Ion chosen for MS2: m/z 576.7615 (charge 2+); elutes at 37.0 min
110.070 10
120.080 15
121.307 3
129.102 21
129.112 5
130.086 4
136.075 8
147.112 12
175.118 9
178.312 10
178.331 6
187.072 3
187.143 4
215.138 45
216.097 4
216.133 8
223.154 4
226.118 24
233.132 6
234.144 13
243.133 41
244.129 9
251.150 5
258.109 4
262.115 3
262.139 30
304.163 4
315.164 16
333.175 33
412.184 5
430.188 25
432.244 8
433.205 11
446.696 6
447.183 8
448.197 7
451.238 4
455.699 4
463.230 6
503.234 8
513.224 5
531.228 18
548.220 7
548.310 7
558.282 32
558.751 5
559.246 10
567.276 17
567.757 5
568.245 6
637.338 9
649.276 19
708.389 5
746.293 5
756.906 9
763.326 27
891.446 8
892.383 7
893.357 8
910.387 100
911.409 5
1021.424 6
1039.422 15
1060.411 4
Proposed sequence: LEFNTDEER, probability 0.99
Molecular formula: C48H73N13O20; Theoretical neutral mass: 1151.5095 Da; Mass error: -0.9 ppm; Intensity explained: 45%; Bond coverage: 7 of 8; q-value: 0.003; Residues whose order the peaks leave open: T5-D6
Peak identities:
110.070 10 unassigned
120.080 15 imm. F
121.307 3 unassigned
129.102 21 unassigned
129.112 5 imm. R
130.086 4 unassigned
136.075 8 unassigned
147.112 12 unassigned
175.118 9 y1
178.312 10 unassigned
178.331 6 unassigned
187.072 3 unassigned
187.143 4 unassigned
215.138 45 a2
216.097 4 internal-NT
216.133 8 unassigned
223.154 4 unassigned
226.118 24 unassigned
233.132 6 unassigned
234.144 13 unassigned
243.133 41 b2
244.129 9 unassigned
251.150 5 unassigned
258.109 4 unassigned
262.115 3 internal-FN
262.139 30 unassigned
304.163 4 y2
315.164 16 unassigned
333.175 33 unassigned
412.184 5 unassigned
430.188 25 unassigned
432.244 8 unassigned
433.205 11 y3
446.696 6 y7-H2O 2+
447.183 8 y7-NH3 2+
448.197 7 unassigned
451.238 4 unassigned
455.699 4 y7 2+
463.230 6 unassigned
503.234 8 unassigned
513.224 5 unassigned
531.228 18 unassigned
548.220 7 unassigned
548.310 7 unassigned
558.282 32 unassigned
558.751 5 unassigned
559.246 10 unassigned
567.276 17 unassigned
567.757 5 precursor-H2O 2+
568.245 6 precursor-NH3 2+
637.338 9 unassigned
649.276 19 y5
708.389 5 unassigned
746.293 5 y6-NH3
756.906 9 unassigned
763.326 27 y6
891.446 8 unassigned
892.383 7 y7-H2O
893.357 8 y7-NH3
910.387 100 y7
911.409 5 unassigned
1021.424 6 y8-H2O
1039.422 15 y8
1060.411 4 unassigned

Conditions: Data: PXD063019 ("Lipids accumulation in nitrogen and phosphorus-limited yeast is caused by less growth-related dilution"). The study's record names Yarrowia lipolytica and Rhodotorula toruloides. The sample: strain: IFO0880; material: cells; method: label-free data-dependent acquisition, Orbitrap Fusion Lumos. Digested with trypsin. The fragmentation method was HCD.